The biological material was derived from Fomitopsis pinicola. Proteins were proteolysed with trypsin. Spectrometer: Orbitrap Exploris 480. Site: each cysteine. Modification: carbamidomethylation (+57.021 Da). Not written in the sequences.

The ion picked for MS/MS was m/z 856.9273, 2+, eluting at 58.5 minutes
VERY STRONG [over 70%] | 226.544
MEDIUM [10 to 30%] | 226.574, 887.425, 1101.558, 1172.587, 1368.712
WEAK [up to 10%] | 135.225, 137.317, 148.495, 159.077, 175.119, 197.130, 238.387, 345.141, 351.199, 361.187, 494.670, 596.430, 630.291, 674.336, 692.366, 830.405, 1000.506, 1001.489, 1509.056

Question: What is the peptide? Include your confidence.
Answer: ASADPVATIGSIGPDGER
Chance of being right: 0.99
Could also be: none close

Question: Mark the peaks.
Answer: 159.077 = b2, 175.119 = y1, 345.141 = b4, 361.187 = y3, 630.291 = y6, 830.405 = y8, 887.425 = y9, 1000.506 = y10, 1101.558 = y11, 1172.587 = y12, 1368.712 = y14

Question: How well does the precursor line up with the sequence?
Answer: Theoretical m/z = 856.9261, thus error = +1.4 ppm.

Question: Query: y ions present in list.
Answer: y1, y3, y6, y8, y9, y10, y11, y12 and y14.